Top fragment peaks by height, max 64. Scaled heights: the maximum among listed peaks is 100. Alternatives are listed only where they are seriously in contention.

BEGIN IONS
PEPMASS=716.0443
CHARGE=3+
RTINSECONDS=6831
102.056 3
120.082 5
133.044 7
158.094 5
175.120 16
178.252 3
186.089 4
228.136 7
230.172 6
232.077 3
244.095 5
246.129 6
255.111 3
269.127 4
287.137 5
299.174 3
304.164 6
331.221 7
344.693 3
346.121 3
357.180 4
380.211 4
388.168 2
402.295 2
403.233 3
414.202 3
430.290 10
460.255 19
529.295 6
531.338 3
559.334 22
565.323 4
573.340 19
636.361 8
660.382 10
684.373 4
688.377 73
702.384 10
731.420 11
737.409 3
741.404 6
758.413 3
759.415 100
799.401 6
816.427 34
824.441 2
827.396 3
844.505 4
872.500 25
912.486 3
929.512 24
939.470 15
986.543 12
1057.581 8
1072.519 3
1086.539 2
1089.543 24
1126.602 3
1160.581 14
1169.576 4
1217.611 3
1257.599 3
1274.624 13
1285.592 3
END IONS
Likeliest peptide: (tmt)-TVEEAINAC(cam)LNELGVER - 99%
Precursor error: +8.0 ppm
Share of listed intensity explained: 87%
Bonds covered: 16 of 16
From protein: RNA-binding protein KhpB (khpB, B8G0L4)
Protein positions: 10-26
Species: Desulfitobacterium hafniense
Observed mass: 2145.111 Da
Stretches of unproven order: none
Ion assignments:
y(1) +R 175.12
y(2) +E 304.16
y(3) +V 403.23
y(4) +G 460.26
y(5) +L 573.34
y(6) +E 702.38
y(7) +N 816.43
y(8) +L 929.51
y(9) +C(cam) 1089.54
y(10) +A 1160.58
y(11) +N 1274.62
b(1) +(tmt)-T 331.22
b(2) +V 430.29
b(3) +E 559.33
b(4) +E 688.38
b(5) +A 759.42
b(6) +I 872.50
b(7) +N 986.54
b(8) +A 1057.58
b(9) +C(cam) 1217.61
y(1)-NH3 158.09
y(2)-NH3 287.14
y(6)-H2O 684.37
y(7)-NH3 799.40
y(8)-NH3 912.49
y(9)-NH3 1072.52
y(11)-NH3 1257.60
b(5)-H2O 741.40
a(2) 402.30
a(3) 531.34
a(4) 660.38
a(5) 731.42
a(6) 844.51
int(NA) 186.09
int(IN) 228.14
int(AC(cam)) 232.08
int(NE) 244.10
int(AIN) 299.17
int(NAC(cam)) 346.12
int(LNE) 357.18
int(C(cam)LN) 388.17
int(NELG) 414.20
imm E 102.06
imm C(cam) 133.04
cleaved tag 230.17

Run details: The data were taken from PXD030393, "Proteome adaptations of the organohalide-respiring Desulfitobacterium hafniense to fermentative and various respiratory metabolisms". The sample originates from Desulfitobacterium hafniense DCB-2. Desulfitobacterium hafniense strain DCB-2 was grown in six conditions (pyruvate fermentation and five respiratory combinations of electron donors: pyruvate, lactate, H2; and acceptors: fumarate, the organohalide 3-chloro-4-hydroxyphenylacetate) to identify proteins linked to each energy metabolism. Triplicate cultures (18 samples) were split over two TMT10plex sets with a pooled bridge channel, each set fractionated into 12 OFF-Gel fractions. Recorded for this sample: strain: DCB-2; material: cells; extract: OFF-Gel peptide fraction; fraction: 01. Proteolysis was carried out with trypsin. Recorded with HCD fragmentation (instrument: Orbitrap Fusion Lumos).